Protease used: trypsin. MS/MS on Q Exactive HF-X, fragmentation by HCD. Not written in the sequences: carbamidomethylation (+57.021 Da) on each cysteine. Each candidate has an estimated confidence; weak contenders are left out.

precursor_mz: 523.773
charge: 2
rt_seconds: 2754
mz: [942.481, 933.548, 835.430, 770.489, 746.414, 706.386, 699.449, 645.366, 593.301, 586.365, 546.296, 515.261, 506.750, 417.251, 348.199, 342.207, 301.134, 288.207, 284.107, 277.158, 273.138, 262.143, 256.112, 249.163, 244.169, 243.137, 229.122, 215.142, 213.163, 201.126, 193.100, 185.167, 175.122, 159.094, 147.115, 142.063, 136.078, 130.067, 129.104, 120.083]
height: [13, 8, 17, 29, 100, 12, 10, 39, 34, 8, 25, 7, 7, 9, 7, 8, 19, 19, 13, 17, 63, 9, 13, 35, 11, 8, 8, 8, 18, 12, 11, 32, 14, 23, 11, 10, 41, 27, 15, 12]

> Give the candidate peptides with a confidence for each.
NWTVEELR
Chance of being right: 99%

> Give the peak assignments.
159.094: imm W
175.122: y1
201.126: int. TV
215.142: int. EL-CO
229.122: int. VE
243.137: int. EL
273.138: a2
284.107: b2-NH3
288.207: y2
301.134: b2
417.251: y3
515.261: parent-NH3 2+
546.296: y4
645.366: y5
746.414: y6
Further peaks fit a co-eluting peptide: IYALLTQPK, 2+, precursor 523.82. Ions: y1 147.115, y2 244.169, b2 277.158, b3 348.199, y5 586.365, y6 699.449, y7 770.489, y8 933.548